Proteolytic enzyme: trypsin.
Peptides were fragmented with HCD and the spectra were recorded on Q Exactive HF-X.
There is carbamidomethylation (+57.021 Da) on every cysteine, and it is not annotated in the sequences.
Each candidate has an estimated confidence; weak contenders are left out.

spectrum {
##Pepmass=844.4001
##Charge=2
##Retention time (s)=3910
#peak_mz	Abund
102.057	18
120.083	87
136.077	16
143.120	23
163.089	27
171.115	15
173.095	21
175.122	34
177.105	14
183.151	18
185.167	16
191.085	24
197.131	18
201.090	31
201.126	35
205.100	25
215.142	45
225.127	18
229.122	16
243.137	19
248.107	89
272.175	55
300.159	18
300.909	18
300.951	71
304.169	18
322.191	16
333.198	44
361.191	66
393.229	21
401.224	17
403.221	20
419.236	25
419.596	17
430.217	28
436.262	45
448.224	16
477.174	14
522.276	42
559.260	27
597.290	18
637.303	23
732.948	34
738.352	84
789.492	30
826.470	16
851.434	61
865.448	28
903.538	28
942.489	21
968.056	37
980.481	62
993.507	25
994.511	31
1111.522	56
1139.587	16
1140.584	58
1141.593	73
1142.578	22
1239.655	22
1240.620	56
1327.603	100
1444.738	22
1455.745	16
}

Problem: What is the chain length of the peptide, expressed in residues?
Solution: The peptide is 14 residues long.

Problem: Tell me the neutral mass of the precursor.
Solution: 1686.786 Da, found by subtracting 1.00728 from the m/z and multiplying the difference by 2.

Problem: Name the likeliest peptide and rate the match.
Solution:
  [Carbamyl]-FGISEMEITDEAFR, highly likely

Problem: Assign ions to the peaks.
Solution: 102.06: immonium E; 120.08: immonium F; 143.12: internal-GI-CO; 163.09: a1; 171.12: internal-GI; 173.10: internal-EA-CO; 175.12: y1; 191.09: b1; 197.13: internal-IT-H2O; 201.09: internal-EA; 201.13: internal-IS; 215.14: internal-IT; 225.13: internal-EI-H2O; 243.14: internal-EI; 248.11: b2; 322.19: y2; 333.20: a3; 361.19: b3; 393.23: y3; 430.22: b4-H2O; 448.22: b4; 477.17: internal-SEME; 522.28: y4; 559.26: b5-H2O; 637.30: y5; 738.35: y6; 851.43: y7; 980.48: y8; 1111.52: y9; 1327.60: y11

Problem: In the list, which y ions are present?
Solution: y1, y2, y3, y4, y5, y6, y7, y8, y9 and y11.

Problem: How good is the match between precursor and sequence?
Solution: The theoretical m/z is 844.3852, which gives an error of +17.6 ppm.